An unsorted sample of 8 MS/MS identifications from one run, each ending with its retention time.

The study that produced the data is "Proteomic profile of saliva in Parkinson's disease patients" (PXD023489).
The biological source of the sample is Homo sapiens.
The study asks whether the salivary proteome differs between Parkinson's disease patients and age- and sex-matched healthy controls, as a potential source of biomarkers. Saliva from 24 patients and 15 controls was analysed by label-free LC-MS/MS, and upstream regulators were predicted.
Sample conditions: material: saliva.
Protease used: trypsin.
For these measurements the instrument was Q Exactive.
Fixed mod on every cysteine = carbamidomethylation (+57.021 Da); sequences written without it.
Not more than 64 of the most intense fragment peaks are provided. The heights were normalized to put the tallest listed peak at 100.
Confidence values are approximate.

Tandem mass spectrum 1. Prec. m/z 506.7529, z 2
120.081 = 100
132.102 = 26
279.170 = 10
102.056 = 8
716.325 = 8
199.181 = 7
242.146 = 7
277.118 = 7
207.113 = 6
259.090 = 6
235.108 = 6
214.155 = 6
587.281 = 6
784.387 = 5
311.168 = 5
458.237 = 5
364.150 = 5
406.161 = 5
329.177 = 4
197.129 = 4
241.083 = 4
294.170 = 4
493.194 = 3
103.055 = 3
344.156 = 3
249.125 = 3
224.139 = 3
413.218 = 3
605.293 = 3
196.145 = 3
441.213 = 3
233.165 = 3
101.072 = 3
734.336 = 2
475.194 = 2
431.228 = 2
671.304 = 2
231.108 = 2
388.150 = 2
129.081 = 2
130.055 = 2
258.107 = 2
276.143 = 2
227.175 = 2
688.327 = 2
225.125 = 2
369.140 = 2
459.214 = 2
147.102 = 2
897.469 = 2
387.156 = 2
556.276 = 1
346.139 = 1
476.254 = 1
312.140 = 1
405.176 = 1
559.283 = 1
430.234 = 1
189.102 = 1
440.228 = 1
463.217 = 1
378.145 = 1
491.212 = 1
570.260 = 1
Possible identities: {"QLSFEEFI": "very strong, 99%"}
What each peak is: 132.102 -> y1, 279.170 -> y2, 242.146 -> b2, 329.177 -> b3, 476.254 -> b4, 605.293 -> b5, 734.336 -> b6, 224.139 -> b2-H2O, 225.125 -> b2-NH3, 311.168 -> b3-H2O, 458.237 -> b4-H2O, 587.281 -> b5-H2O, 716.325 -> b6-H2O, 101.072 -> a1, 214.155 -> a2, 207.113 -> int(SF-CO), 235.108 -> int(SF), 241.083 -> int(EE-H2O), 249.125 -> int(FE-CO), 259.090 -> int(EE), 277.118 -> int(FE), 346.139 -> int(SFE-H2O), 364.150 -> int(SFE), 388.150 -> int(FEE-H2O), 406.161 -> int(FEE), 493.194 -> int(SFEE), 102.056 -> E immonium, 120.081 -> F immonium
Eluted at 149.9 min

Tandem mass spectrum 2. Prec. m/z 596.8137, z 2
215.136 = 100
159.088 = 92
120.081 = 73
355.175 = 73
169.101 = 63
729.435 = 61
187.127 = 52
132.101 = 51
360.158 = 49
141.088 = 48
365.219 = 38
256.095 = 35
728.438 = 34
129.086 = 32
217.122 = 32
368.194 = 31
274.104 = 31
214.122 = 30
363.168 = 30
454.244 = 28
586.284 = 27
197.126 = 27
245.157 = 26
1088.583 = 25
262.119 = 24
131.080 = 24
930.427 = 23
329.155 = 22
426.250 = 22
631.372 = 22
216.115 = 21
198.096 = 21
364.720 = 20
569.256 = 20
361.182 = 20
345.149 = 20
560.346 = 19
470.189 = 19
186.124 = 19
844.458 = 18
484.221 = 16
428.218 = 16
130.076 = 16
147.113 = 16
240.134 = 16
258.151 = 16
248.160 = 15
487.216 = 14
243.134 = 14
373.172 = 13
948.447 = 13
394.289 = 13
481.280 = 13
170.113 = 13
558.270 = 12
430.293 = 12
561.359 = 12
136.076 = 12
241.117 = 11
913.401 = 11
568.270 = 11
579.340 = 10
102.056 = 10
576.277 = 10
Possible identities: {"GTDVNVFNTIL": "very strong, 99%"}
What each peak is: 132.101 -> y1, 274.104 -> b3, 373.172 -> b4, 487.216 -> b5, 586.284 -> b6, 948.447 -> b9, 256.095 -> b3-H2O, 470.189 -> b5-NH3, 568.270 -> b6-H2O, 569.256 -> b6-NH3, 930.427 -> b9-H2O, 131.080 -> a2, 363.168 -> int(FNT), 428.218 -> int(DVNV), 120.081 -> F immonium
Eluted at 144.6 min

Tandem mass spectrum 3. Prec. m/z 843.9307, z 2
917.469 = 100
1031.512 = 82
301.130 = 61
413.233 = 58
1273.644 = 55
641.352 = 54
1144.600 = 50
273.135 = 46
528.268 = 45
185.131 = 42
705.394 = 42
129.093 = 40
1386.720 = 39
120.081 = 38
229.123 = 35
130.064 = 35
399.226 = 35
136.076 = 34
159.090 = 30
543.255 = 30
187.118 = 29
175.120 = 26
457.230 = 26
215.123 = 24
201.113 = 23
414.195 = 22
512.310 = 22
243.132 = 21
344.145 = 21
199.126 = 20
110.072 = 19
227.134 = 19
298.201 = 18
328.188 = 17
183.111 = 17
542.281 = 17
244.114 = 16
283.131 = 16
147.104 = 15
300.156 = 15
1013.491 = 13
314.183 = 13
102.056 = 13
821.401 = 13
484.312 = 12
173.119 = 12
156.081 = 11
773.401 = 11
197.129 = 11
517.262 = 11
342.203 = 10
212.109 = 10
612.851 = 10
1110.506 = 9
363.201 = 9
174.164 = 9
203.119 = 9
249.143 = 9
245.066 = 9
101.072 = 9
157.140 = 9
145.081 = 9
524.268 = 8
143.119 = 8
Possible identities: {"NWLEINPDTGAISTR": "strong, 90%"}
What each peak is: 175.120 -> y1, 363.201 -> y3, 705.394 -> y7, 917.469 -> y9, 1031.512 -> y10, 1144.600 -> y11, 1273.644 -> y12, 1386.720 -> y13, 301.130 -> b2, 543.255 -> b4, 1013.491 -> y10-H2O, 273.135 -> a2, 102.056 -> E immonium, 159.090 -> W immonium
Eluted at 112.1 min

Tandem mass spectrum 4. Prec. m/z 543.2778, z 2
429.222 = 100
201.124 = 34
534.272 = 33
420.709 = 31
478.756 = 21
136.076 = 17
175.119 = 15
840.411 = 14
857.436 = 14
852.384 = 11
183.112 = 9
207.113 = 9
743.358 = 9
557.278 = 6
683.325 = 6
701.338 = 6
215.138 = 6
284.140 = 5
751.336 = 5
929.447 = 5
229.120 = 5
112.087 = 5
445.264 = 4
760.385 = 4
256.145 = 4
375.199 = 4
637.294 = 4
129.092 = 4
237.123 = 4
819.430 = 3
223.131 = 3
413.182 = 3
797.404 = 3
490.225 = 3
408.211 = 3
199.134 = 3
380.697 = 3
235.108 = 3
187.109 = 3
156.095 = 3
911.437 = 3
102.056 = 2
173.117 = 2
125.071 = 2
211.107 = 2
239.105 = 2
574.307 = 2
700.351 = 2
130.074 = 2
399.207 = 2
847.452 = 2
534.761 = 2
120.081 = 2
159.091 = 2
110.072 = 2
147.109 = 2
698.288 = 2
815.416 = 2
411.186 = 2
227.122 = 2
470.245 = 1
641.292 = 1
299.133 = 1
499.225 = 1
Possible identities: {"EVPWENRR": "very strong, 99%"}
What each peak is: 175.119 -> y1, 445.264 -> y3, 574.307 -> y4, 760.385 -> y5, 380.697 -> y5++, 857.436 -> y6, 429.222 -> y6++, 478.756 -> y7++, 229.120 -> b2, 641.292 -> b5, 911.437 -> b7, 557.278 -> y4-NH3, 743.358 -> y5-NH3, 840.411 -> y6-NH3, 420.709 -> y6-NH3++, 470.245 -> y7-NH3++, 211.107 -> b2-H2O, 102.056 -> a1, 201.124 -> a2, 534.272 -> precursor-H2O++, 534.761 -> precursor-NH3++, 256.145 -> int(PW-CO), 284.140 -> int(PW), 413.182 -> int(PWE), 683.325 -> int(PWENR), 112.087 -> R-NH3 immonium, 159.091 -> W immonium
Eluted at 40.8 min

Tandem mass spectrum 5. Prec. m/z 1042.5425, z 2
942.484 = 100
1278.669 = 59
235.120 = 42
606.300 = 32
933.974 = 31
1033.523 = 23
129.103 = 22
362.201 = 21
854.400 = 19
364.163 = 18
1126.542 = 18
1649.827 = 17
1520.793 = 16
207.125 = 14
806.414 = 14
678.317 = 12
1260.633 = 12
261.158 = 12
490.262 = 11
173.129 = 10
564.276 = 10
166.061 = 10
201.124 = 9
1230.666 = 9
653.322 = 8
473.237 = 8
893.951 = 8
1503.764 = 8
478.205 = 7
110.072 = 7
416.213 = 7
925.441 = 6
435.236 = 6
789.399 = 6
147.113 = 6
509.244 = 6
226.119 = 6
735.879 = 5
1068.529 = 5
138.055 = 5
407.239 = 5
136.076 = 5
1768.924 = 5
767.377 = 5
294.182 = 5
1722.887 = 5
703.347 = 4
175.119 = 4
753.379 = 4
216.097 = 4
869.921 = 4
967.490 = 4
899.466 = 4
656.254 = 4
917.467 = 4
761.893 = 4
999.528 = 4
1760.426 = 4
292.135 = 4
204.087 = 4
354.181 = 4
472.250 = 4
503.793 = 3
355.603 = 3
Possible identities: {"SLPHENKPLTLSNYQTNK": "very strong, 99%"}
What each peak is: 147.113 -> y1, 261.158 -> y2, 362.201 -> y3, 490.262 -> y4, 653.322 -> y5, 767.377 -> y6, 854.400 -> y7, 967.490 -> y8, 1068.529 -> y9, 1278.669 -> y11, 1520.793 -> y13, 1649.827 -> y14, 893.951 -> y15++, 942.484 -> y16++, 201.124 -> b2, 435.236 -> b4, 564.276 -> b5, 678.317 -> b6, 806.414 -> b7, 1230.666 -> b11, 1722.887 -> b15, 129.103 -> y1-H2O, 472.250 -> y4-H2O, 473.237 -> y4-NH3, 1503.764 -> y13-NH3, 1768.924 -> y15-H2O, 933.974 -> y16-NH3++, 789.399 -> b7-NH3, 999.528 -> b9-NH3, 173.129 -> a2, 407.239 -> a4, 1033.523 -> precursor-H2O++, 207.125 -> int(PH-CO), 216.097 -> int(TN), 235.120 -> int(PH), 364.163 -> int(PHE), 416.213 -> int(TLSN), 478.205 -> int(PHEN), 509.244 -> int(HENK), 606.300 -> int(PHENK), 703.347 -> int(PHENKP), 110.072 -> H immonium, 136.076 -> Y immonium
Eluted at 63.5 min

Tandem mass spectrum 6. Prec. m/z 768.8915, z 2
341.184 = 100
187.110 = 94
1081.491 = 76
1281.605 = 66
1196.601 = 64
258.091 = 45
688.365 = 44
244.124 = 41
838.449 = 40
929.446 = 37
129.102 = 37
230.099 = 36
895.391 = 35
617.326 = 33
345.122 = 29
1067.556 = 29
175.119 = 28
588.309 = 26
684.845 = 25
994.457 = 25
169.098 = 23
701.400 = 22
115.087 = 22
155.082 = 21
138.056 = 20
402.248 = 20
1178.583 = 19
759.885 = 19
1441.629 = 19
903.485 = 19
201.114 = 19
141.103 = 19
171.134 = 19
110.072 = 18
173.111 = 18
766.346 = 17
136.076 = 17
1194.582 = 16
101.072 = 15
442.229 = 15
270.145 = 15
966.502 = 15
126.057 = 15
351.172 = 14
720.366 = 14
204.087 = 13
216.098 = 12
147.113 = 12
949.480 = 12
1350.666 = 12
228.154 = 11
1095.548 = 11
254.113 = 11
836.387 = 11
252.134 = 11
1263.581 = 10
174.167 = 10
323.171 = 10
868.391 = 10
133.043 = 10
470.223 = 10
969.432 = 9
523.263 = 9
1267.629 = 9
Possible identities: {"PATAETQHIADQVR": "very strong, 99%"}
What each peak is: 175.119 -> y1, 402.248 -> y3, 588.309 -> y5, 701.400 -> y6, 838.449 -> y7, 966.502 -> y8, 1067.556 -> y9, 1196.601 -> y10, 1267.629 -> y11, 684.845 -> y12++, 720.366 -> y13++, 169.098 -> b2, 270.145 -> b3, 341.184 -> b4, 470.223 -> b5, 836.387 -> b8, 949.480 -> b9, 1263.581 -> b12, 1178.583 -> y10-H2O, 1350.666 -> y12-H2O, 252.134 -> b3-H2O, 323.171 -> b4-H2O, 141.103 -> a2, 442.229 -> a5, 759.885 -> precursor-H2O++, 101.072 -> Q immonium, 110.072 -> H immonium
Eluted at 51.0 min

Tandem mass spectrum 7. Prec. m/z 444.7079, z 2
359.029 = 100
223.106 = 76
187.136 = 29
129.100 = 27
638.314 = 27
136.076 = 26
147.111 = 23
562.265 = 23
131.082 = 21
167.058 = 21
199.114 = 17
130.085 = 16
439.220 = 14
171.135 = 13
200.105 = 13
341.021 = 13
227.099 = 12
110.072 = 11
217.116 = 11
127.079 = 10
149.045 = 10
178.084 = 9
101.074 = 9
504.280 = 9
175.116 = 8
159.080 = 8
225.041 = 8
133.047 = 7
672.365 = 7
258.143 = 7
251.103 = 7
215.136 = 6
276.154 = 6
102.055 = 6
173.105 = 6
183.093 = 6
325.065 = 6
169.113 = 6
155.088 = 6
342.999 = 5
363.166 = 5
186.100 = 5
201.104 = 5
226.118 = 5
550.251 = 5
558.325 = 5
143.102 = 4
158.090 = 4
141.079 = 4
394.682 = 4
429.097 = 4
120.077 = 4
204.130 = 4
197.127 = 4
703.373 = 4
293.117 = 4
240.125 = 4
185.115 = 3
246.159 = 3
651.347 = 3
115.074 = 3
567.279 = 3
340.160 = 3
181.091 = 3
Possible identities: {"SYAQYEK": "very strong, 99%"}
What each peak is: 147.111 -> y1, 276.154 -> y2, 439.220 -> y3, 567.279 -> y4, 638.314 -> y5, 251.103 -> b2, 130.085 -> y1-NH3, 258.143 -> y2-H2O, 550.251 -> y4-NH3, 223.106 -> a2, 363.166 -> int(YAQ), 102.055 -> E immonium, 136.076 -> Y immonium
Eluted at 20.6 min

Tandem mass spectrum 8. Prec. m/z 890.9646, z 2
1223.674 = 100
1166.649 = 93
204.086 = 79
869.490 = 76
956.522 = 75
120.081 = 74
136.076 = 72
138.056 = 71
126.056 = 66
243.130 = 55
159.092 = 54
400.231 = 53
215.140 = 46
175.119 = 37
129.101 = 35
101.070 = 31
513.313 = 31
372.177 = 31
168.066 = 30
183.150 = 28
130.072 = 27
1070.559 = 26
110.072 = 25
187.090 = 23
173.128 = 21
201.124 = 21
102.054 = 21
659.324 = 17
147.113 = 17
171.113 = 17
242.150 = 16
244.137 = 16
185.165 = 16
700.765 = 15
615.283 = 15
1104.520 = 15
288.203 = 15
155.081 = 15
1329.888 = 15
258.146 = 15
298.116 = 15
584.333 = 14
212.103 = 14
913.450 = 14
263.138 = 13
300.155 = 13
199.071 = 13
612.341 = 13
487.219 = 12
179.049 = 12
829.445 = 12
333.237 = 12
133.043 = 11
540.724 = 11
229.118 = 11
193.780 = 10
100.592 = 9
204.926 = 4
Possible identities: {"LEEWGPLSGGLELPQR": "very strong, 99%"}
What each peak is: 175.119 -> y1, 400.231 -> y3, 513.313 -> y4, 869.490 -> y8, 956.522 -> y9, 1166.649 -> y11, 1223.674 -> y12, 612.341 -> y12++, 243.130 -> b2, 372.177 -> b3, 615.283 -> b5, 215.140 -> a2, 258.146 -> int(LSG), 300.155 -> int(GLE), 101.070 -> Q immonium, 102.054 -> E immonium, 159.092 -> W immonium
Eluted at 132.5 min